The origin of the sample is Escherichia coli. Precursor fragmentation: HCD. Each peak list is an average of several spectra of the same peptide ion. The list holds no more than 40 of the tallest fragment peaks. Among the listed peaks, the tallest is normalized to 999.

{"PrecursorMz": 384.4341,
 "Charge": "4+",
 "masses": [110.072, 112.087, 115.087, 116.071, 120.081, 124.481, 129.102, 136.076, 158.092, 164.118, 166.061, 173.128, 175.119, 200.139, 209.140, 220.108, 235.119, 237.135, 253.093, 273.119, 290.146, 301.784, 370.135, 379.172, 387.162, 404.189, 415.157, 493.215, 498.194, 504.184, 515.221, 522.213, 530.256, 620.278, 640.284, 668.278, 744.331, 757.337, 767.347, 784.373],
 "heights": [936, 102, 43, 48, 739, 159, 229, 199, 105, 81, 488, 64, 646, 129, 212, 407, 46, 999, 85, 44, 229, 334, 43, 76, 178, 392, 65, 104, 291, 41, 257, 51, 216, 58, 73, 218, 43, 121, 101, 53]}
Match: VHPGNDHFVQNDR
P(correct): 0.99
Alternatives: -
Modified residues: none
Calculated mass: 1533.7073 Da
Cleavages seen: 6 of 12
Source protein: UPF0229 protein YeaH (yeaH, P76235)
Residues: 75-87
Taxon: Escherichia coli
Order not shown by the fragments: V1-H2, P3-D6, F8-Q10
What each peak is:
- 237.14: b(2)
- 110.07: H immonium
- 120.08: F immonium
- 175.12: y(1)
- 404.19: y(3)
- 515.22: y(4)-NH3
- 290.15: y(2)
- 668.28: int PGNDHF
- 209.14: a(2)
- 387.16: y(3)-NH3
- 757.34: b(7)
- 158.09: y(1)-NH3
- 112.09: R-NH3 immonium
- 253.09: int DH
- 379.17: b(7)(2+)
- 620.28: b(6)
- 235.12: int HP
- 273.12: y(2)-NH3